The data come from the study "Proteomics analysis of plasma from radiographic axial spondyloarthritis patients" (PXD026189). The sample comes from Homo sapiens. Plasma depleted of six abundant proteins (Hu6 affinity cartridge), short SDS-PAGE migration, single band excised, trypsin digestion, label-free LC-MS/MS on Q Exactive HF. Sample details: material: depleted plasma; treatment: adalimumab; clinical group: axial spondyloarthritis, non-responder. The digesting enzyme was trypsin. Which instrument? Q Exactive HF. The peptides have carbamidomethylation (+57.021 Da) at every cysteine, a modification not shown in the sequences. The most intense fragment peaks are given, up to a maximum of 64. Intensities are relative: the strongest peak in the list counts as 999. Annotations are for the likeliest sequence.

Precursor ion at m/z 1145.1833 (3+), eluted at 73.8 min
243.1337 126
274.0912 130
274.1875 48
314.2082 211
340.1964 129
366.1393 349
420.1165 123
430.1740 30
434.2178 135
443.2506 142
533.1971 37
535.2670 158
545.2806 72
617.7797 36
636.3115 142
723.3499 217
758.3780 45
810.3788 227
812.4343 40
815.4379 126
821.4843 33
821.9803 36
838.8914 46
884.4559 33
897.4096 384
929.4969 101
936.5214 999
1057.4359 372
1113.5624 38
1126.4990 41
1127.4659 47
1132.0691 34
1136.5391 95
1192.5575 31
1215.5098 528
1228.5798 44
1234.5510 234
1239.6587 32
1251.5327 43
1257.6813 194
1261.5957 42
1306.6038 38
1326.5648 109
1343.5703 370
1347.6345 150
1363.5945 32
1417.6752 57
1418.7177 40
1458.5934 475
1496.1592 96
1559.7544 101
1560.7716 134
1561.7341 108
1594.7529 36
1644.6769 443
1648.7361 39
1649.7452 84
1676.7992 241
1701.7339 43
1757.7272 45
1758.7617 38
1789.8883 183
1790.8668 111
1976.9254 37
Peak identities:
274.1875 → y2 +VR
434.2178 → y3 +C
535.2670 → y4 +T
636.3115 → y5 +T
723.3499 → y6 +S
810.3788 → y7 +S
897.4096 → y8 +S
1057.4359 → y9 +C
1215.5098 → y11 +AS
1343.5703 → y12 +Q
1458.5934 → y13 +D
1644.6769 → y14 +W
1326.5648 → y24^2
1496.1592 → y27^2 +PNK
314.2082 → b3 +SLL
443.2506 → b4 +Q(+0.98)
1257.6813 → b12
1676.7992 → b16
1789.8883 → b17 +I
1136.5391 → b21-H2O^2
243.1337 → int LQ(+0.98)
340.1964 → int PNK
420.1165 → int CSGD
430.1740 → int WDQ
First choice: SLLQ(+0.98)PNKFGGTICSGDIWDQASCSSSTTCVR
Est. probability: 99%
Monoisotopic mass: 3432.5384 Da; Matched intensity: 58%; Bond coverage: 17 of 30; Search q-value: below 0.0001; Taxon: Homo sapiens; Observed mass: 3432.528 Da